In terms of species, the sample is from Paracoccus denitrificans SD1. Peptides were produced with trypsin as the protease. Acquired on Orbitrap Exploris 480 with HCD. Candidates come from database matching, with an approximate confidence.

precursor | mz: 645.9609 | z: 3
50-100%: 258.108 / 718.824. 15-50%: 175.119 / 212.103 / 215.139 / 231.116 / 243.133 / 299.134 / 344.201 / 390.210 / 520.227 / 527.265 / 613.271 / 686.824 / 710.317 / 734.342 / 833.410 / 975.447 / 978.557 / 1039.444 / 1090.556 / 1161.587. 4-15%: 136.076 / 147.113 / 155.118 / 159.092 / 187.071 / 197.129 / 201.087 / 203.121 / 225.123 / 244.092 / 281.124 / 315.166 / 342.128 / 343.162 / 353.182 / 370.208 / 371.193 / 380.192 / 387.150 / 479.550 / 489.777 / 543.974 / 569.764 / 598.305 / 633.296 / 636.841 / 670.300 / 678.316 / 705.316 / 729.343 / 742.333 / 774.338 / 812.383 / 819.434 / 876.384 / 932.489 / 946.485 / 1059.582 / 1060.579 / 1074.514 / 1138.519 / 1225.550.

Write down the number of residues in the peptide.
18 residues long.

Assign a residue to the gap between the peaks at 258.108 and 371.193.
The interval measures 113.085 and matches leucine or isoleucine (L/I), residue mass 113.084.

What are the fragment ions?
y1 = 175.119; y4 = 390.210; y5 = 527.265; y6 = 598.305; y7 = 729.343; y8 = 876.384; y9 = 1039.444; y9 2+ = 520.227; y10 = 1138.519; y10 2+ = 569.764; y11 = 1225.550; y11 2+ = 613.271; y12 2+ = 670.300; y13 2+ = 718.824; b3 = 258.108; b4 = 371.193; y8-CH4SO = 812.383; y9-CH4SO = 975.447; y10-CH4SO = 1074.514; y13-CH4SO 2+ = 686.824; y13-NH3 2+ = 710.317; y14-H2O 2+ = 774.338; b4-H2O = 353.182; internal AE = 201.087; internal PN = 212.103; internal EL-CO = 215.139; internal EL-H2O = 225.123; internal EL = 243.133; internal PNS-H2O = 281.124; internal PNS = 299.134; imm. Y = 136.076

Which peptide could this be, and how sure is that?
#1 GAELEPNSVYM(ox)MAHSGAR [95%]

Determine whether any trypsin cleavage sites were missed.
There are none.

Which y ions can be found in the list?
y1, y4, y5, y6, y7, y8, y9, y10, y11, y12 and y13.